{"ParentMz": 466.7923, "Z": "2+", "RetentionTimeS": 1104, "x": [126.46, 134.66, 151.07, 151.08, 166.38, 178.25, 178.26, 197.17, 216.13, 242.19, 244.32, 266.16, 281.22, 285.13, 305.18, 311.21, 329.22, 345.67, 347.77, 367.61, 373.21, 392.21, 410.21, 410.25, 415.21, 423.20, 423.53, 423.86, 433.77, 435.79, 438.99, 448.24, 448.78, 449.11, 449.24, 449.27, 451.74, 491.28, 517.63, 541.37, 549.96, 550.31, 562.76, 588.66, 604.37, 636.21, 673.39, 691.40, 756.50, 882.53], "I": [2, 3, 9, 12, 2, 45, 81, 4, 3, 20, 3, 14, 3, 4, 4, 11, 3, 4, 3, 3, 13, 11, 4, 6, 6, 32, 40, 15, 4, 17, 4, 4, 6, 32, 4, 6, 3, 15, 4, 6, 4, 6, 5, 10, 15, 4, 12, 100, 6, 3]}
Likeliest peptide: LKSLVSKGT, probability 50% / IKSLVSKGT, probability 50%
These differ only by I and L, which have the same mass.
Observed mass: 931.570 Da
Interpreted peaks (first sequence): 305.18 [y3] | 392.21 [y4] | 491.28 [y5] | 604.37 [y6] | 691.40 [y7] | 410.25 [y8²⁺] | 242.19 [b2] | 329.22 [b3] | 541.37 [b5] | 756.50 [b7] | 673.39 [y7-H2O] | 311.21 [b3-H2O]

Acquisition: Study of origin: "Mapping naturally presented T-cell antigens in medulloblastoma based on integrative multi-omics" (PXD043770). The sample was prepared from Homo sapiens. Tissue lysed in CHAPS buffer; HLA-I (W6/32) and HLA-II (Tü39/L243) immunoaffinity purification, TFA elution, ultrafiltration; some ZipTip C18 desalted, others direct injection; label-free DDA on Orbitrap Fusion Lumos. Experimental condition: material: brain tumor tissue; clinical group: medulloblastoma; extract: HLA class I immunoprecipitation (W6/32). No protease was added before measurement. Acquired on Orbitrap Fusion Lumos with CID.